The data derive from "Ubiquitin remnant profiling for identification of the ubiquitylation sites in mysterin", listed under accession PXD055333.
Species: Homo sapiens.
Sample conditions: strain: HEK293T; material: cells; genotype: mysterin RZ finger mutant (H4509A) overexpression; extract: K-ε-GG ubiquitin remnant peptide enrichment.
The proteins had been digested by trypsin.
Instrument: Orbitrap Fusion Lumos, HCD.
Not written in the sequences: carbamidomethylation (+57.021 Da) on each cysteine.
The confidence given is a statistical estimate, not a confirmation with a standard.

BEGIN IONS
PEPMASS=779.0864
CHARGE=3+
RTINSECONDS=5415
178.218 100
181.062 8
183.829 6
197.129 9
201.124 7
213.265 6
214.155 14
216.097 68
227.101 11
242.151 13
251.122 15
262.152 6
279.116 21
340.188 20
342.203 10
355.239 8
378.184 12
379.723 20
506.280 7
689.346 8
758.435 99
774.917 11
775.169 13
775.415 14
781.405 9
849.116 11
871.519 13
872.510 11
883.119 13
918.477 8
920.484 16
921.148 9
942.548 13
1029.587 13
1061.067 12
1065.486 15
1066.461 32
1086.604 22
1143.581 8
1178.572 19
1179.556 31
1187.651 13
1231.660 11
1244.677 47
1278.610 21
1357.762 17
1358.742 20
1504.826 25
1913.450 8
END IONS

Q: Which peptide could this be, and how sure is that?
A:
1. SQYPEIIFLGTGSAIPMK[+114.0429]IR: 0.99

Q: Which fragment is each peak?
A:
m/z 758.435: y5
m/z 216.097: b2
m/z 1244.677: y11
m/z 1504.826: y13
m/z 1086.604: y9
m/z 379.723: y5++
m/z 340.188: int PEI
m/z 1357.762: y12
m/z 871.519: y6
m/z 942.548: y7
m/z 1029.587: y8
m/z 1187.651: y10

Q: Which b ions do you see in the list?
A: b2.

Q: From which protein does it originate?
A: Zinc phosphodiesterase ELAC protein 2 (ELAC2, Q9BQ52), residues 478 to 497.

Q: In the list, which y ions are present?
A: y5, y6, y7, y8, y9, y10, y11, y12 and y13.